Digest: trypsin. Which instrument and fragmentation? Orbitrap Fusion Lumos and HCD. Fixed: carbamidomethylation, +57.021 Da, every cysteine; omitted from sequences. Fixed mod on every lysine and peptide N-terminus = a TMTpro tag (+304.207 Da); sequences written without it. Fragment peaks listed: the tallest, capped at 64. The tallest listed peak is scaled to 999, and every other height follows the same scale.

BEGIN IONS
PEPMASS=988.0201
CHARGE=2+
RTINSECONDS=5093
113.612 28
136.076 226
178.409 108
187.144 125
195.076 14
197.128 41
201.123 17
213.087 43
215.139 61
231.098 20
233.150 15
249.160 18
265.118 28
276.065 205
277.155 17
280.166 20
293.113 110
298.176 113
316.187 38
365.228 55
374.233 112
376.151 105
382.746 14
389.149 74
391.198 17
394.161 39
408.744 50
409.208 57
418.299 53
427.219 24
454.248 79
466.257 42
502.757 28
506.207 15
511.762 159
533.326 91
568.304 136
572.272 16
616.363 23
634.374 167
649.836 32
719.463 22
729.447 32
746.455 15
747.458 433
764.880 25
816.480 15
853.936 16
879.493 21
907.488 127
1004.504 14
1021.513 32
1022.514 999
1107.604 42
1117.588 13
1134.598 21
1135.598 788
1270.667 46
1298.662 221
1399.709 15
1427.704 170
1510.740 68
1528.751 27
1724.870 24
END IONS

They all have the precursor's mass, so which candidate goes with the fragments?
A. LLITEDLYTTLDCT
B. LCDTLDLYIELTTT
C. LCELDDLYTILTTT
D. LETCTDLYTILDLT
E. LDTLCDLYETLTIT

E, which is LDTLCDLYETLTIT. Matching the b and y ions to the spectrum gives 1 for A, 5 for B, 2 for C, 2 for D and 11 for E.

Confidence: 0.99
Peak annotations: 233.15 y2 +IT | 418.30 b1 +L | 533.33 b2 +D | 634.37 b3 +T | 747.46 b4 +L | 907.49 b5 +C | 1022.51 b6 +D | 1135.60 b7 +L | 1298.66 b8 +Y | 1427.70 b9 +E | 1528.75 b10 +T | 215.14 y2-H2O | 316.19 y3-H2O | 616.36 b3-H2O | 729.45 b4-H2O | 1004.50 b6-H2O | 1117.59 b7-H2O | 1510.74 b10-H2O | 1724.87 b12-H2O | 719.46 a4 | 879.49 a5 | 1107.60 a7 | 1270.67 a8 | 1399.71 a9 | 213.09 ET-H2O internal | 231.10 ET internal | 249.16 LY-CO internal | 265.12 YE-CO internal | 276.07 CD internal | 277.16 LY internal | 293.11 YE internal | 376.15 YET-H2O internal | 389.15 LCD internal | 394.16 YET internal | 136.08 Imm-Y